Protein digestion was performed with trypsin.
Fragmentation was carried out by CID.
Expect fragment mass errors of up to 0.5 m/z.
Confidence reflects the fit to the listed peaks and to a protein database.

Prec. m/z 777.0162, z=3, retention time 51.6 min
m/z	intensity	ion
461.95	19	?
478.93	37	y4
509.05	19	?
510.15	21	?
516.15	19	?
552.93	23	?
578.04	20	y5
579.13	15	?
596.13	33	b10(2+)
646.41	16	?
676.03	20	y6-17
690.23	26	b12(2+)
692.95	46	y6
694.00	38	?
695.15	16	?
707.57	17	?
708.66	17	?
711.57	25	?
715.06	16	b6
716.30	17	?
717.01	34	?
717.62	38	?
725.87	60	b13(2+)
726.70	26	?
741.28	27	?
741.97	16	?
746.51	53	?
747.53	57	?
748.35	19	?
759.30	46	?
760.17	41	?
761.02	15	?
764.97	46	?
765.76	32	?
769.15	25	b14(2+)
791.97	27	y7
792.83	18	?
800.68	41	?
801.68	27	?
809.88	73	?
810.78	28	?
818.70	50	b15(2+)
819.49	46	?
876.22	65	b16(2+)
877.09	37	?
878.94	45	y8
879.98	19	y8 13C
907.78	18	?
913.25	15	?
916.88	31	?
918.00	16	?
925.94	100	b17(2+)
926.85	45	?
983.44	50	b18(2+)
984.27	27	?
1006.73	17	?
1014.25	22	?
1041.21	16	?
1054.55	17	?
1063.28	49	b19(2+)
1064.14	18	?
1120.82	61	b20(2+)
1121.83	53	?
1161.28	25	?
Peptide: WLATDKEPYSTSASVDVDC(+57.02)NA - 0.99
Chemical formula: C99H149N25O38S
Mass error: +2.2 ppm
Cleavages seen: 11 of 20
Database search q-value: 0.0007
Order not shown by the fragments: W1-K6, E7-S10, T11-S12